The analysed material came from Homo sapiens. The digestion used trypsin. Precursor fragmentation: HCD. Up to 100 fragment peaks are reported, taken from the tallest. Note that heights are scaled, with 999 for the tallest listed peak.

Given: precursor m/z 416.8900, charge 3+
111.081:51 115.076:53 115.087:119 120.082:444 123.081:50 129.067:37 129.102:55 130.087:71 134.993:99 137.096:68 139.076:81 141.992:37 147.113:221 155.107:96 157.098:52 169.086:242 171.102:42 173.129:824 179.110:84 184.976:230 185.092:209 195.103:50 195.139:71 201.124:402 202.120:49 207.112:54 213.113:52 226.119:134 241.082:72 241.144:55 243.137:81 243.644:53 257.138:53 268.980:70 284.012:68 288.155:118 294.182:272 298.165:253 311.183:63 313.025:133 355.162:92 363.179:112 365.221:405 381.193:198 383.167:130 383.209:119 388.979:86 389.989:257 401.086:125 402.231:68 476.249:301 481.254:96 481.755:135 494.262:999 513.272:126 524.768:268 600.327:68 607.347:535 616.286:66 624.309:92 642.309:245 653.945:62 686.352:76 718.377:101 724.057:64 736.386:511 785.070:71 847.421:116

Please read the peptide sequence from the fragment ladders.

The precursor at m/z 416.8900, charge 3+, has a neutral mass of 1247.648 Da.

Stepping through the y ions from the C-terminus, beginning from water plus a proton (19.018):
y1 147.113: +128.095 = K
y2 294.182: +147.069 = F
y3 365.221: +71.039 = A
y4 494.262: +129.041 = maybe E
y5 607.347: +113.085 = L/I
y6 736.386: +129.039 = E
From the end of the y ladder to the whole peptide (MH+): 512.27 = an unresolved gap

For the b series, read from the N-terminus and start from a proton (1.007):
b2 201.124: +200.117 = a gap, perhaps L/I + S, or T + V
b3 288.155: +87.031 = S
b5 513.272: +225.117 = a gap, perhaps P + Q
b6 642.309: +129.037 = E

From these steps alone: [200.117]S[225.117]EL[129.041]AFK. Read L as L or I.

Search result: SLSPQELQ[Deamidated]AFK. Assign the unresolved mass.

200.117 Da is SL, whose residues add up to 200.116.
225.117 Da is PQ, whose residues add up to 225.111.
129.041 Da is Q[Deamidated], whose residues add up to 129.043.
Its calculated mass is 1247.640 Da, and the precursor gives 1247.648.

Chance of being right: 0.99
Explained peaks: 120.082: immonium F; 129.102: y1-H2O+; 130.087: y1-NH3+; 147.113: y1+; 157.098: SP-CO internal; 173.129: a2+; 185.092: SP internal; 201.124: b2+; 226.119: PQ internal; 243.137: EL internal; 288.155: b3+; 294.182: y2+; 355.162: PQE internal; 365.221: y3+; 476.249: y4-H2O+; 481.254: y8++; 494.262: y4+; 513.272: b5+; 524.768: y9++; 607.347: y5+; 624.309: b6-H2O+; 642.309: b6+; 718.377: y6-H2O+; 736.386: y6+; 847.421: y7-NH3+